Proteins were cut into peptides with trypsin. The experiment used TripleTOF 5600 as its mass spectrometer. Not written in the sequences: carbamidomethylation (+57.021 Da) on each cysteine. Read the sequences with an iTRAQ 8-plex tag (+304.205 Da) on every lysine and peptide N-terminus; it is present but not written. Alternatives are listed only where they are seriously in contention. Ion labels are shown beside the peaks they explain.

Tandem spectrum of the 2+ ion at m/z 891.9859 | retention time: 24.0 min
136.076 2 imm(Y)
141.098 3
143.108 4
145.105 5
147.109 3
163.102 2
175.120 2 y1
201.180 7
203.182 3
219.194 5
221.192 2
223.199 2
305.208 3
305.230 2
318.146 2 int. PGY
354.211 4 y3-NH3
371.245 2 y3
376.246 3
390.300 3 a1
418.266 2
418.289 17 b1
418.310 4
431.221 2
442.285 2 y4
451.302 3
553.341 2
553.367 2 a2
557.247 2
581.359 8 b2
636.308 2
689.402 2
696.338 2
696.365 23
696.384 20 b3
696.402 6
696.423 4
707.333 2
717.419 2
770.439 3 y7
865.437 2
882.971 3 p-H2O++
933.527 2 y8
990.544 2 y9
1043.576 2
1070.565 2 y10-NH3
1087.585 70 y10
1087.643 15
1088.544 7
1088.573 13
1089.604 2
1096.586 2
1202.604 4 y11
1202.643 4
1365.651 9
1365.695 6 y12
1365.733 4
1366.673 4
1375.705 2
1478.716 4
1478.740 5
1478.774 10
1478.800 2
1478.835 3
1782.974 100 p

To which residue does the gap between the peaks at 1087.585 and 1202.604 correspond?
A gap of 115.019 fits aspartate (D), residue mass 115.027.

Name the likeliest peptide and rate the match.
1) LYDPGYLNTAPVR (0.99)

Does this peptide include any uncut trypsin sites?
Zero.